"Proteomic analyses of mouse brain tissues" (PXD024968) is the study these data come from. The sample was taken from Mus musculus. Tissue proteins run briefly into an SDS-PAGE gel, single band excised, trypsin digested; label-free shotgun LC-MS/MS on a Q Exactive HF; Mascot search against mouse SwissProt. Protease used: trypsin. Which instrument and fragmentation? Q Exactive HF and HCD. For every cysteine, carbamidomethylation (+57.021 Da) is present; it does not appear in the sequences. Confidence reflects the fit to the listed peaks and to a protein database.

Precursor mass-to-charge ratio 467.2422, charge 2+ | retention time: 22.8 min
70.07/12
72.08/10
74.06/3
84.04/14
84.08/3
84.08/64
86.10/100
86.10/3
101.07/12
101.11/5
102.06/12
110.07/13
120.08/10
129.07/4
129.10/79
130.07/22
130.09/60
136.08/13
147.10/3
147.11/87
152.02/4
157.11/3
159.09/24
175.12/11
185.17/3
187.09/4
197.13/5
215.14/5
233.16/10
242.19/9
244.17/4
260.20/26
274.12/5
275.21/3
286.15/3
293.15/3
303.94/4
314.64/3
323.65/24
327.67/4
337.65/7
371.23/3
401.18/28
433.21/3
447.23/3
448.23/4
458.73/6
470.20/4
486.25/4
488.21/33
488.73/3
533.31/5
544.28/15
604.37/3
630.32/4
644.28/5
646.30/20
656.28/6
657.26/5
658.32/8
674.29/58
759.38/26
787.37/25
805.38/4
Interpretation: KIEDCIR
Conf.: 80%
Close rivals: -
Assigned peaks: 175.12 = y1; 448.23 = y3; 805.38 = y6; 242.19 = b2; 371.23 = b3; 486.25 = b4; 646.30 = b5; 323.65 = b5++; 759.38 = b6; 157.11 = y1-H2O; 674.29 = y5-H2O; 337.65 = y5-H2O++; 787.37 = y6-H2O; 314.64 = b5-H2O++; 101.11 = a1; 458.73 = parent-NH3++; 84.04 = immonium E-H2O; 84.08 = immonium K-NH3; 86.10 = immonium L/I; 102.06 = immonium E